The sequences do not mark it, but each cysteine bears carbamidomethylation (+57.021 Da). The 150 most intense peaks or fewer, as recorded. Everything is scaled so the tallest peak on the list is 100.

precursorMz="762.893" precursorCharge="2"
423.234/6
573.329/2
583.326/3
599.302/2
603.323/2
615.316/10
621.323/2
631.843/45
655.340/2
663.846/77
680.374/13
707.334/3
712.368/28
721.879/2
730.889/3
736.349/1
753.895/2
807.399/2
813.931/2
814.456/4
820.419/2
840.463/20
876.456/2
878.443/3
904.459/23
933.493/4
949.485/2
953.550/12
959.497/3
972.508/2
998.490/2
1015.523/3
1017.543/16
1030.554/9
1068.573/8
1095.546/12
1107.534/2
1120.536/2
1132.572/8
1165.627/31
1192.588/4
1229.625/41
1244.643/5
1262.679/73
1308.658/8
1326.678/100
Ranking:
1. TPPPDLPSM(ox)LLDGR [firm]
Modified residues: oxidation on M9; Elemental formula: C66H109N17O22S; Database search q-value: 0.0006; Measured neutral mass: 1523.771 Da; Order not shown by the fragments: S8-R14
Interpreted peaks: 807.40 is y7, 904.46 is y8 +P, 1017.54 is y9 +L, 1132.57 is y10 +D, 1229.63 is y11 +P, 615.32 is y11++, 1326.68 is y12 +P, 663.85 is y12++, 712.37 is y13++ +P, 621.32 is b6, 840.46 is y8-CH4SO, 953.55 is y9-CH4SO, 1068.57 is y10-CH4SO, 1165.63 is y11-CH4SO, 1262.68 is y12-CH4SO, 1308.66 is y12-H2O, 631.84 is y12-CH4SO++, 680.37 is y13-CH4SO++, 730.89 is parent-CH4SO++, 753.90 is parent-H2O++

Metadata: The sample material stems from Arabidopsis thaliana. Conditions of this sample: strain: Col-0; time: 2.5 weeks growth; medium: soil, 16 hour photoperiod. Protein cleavage by trypsin. Instrument for these spectra: Q Exactive.